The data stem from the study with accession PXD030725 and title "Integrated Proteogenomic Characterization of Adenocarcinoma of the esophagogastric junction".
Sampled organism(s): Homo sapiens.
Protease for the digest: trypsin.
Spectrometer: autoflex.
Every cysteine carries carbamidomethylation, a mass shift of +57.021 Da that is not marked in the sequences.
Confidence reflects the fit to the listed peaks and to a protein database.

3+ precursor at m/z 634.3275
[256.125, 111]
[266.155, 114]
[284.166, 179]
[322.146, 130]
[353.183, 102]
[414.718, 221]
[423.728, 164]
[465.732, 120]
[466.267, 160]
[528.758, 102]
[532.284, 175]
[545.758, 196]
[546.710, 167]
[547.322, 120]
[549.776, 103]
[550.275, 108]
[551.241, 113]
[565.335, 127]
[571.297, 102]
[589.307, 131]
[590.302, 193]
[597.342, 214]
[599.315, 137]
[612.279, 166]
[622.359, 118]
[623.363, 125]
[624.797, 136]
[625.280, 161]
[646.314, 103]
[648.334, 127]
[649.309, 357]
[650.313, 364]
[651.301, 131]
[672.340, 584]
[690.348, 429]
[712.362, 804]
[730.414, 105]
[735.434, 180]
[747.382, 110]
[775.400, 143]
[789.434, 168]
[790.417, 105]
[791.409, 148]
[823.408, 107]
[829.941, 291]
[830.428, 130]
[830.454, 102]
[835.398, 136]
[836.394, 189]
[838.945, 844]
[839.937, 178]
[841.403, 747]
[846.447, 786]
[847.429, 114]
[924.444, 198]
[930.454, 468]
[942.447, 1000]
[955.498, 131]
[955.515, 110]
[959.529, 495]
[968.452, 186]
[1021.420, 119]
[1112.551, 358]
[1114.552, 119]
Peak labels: y2 = 284.17, y5 = 597.34, y6 = 712.36, y7 = 841.40, y8 = 942.45, y10 = 1112.55, y15 2+ = 790.42, y16 2+ = 838.95, b3 = 322.15, b5 = 532.28, b6 = 589.31, b7 = 690.35, b8 = 789.43, b9 = 846.45, b9 2+ = 423.73, b10 = 959.53, y7-H2O = 823.41, y8-H2O = 924.44, y12-NH3 2+ = 648.33, y16-H2O 2+ = 829.94, y16-NH3 2+ = 830.43, b6-H2O = 571.30, b7-H2O = 672.34, b9-H2O 2+ = 414.72, internal-PPIGT = 466.27, internal-PPIGTV = 565.34
Call: SHPPIGTVGLTEDEAIHK, probability 99%
PTMs: none
Precursor mass error: -4.4 ppm
Matched intensity: 60%
Observed mass: 1899.961 Da
Order not fixed by the main ion series: S1-H2, P4-I5, E14-I16, H17-K18